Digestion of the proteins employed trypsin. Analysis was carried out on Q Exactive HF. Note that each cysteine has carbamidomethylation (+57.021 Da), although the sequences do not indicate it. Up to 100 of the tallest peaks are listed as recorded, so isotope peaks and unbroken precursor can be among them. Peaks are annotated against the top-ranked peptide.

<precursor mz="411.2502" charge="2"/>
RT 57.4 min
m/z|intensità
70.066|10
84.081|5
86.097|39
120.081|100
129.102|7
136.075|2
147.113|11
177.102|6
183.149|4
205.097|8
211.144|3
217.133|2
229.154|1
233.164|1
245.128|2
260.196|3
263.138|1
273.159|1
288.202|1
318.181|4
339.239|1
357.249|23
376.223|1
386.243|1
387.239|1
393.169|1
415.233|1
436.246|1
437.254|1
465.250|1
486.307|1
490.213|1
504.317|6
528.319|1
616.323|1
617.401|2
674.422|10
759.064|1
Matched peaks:
mz,ion
70.066,P immonium
84.081,K-NH3 immonium
86.097,L/I immonium
120.081,F immonium
129.102,y_1-H2O
147.113,y_1
177.102,a_2
183.149,int(PL-CO)
205.097,b_2
211.144,int(PL)
217.133,int(FP-CO)
245.128,int(FP)
260.196,y_2
318.181,b_3
339.239,y_3-H2O
357.249,y_3
415.233,int(GLFP)
437.254,a_4
465.250,b_4
486.307,y_4-H2O
504.317,y_4
617.401,y_5
674.422,y_6
Candidates, best first:
- FGLFPLK (99%)
Modifications: none | Molecular formula: C43H64N8O8 | Error: +1.4 ppm | Explained intensity: 97% | Bond coverage: 6 of 6 | Measured neutral mass: 820.486 Da